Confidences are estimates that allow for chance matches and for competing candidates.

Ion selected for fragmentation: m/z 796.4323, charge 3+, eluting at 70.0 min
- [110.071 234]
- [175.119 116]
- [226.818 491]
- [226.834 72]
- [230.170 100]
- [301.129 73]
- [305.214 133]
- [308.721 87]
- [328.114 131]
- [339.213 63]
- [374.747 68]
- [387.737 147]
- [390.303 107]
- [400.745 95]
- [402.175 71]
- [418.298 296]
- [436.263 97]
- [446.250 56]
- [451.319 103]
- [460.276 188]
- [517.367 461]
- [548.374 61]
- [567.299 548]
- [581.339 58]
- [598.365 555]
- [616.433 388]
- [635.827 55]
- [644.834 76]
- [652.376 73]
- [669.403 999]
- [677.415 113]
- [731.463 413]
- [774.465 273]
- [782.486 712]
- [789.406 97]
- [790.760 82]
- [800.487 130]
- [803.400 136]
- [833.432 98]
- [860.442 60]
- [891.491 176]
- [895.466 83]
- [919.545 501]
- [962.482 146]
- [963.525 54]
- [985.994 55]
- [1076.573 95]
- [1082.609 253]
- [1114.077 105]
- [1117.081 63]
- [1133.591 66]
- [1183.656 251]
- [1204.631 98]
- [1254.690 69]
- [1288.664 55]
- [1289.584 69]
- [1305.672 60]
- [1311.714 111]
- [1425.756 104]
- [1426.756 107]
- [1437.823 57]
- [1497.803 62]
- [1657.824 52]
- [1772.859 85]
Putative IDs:
- [+304.2071]-IVVDC[+57.0215]ANGATYHIAPNVLR	almost certain
Modifications: a TMTpro tag on the N-terminus and carbamidomethylation on C5 | Molecular formula: C99[13C]7H172N28[15N]2O30S | Intensity explained: 65% | Backbone bonds with an ion: 15 of 18 | Observed mass: 2386.275 Da
Assignments:
mz,ion
110.071,imm. H
175.119,y1
301.129,internal-YH
305.214,whole tag
390.303,a1
402.175,internal-TYH
418.298,b1
460.276,y8++
517.367,b2
581.339,y5-NH3
598.365,y5
616.433,b3
652.376,y6-NH3
669.403,y6
731.463,b4
782.486,y7
790.760,p-NH3+++
803.400,b12++
891.491,b5
895.466,b14++
919.545,y8
1076.573,b7
1082.609,y9
1133.591,b8
1183.656,y10
1204.631,b9
1254.690,y11
1305.672,b10
1311.714,y12
1425.756,y13
1426.756,y13 13C

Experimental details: enzyme=trypsin. MS instrument: Orbitrap Fusion Lumos.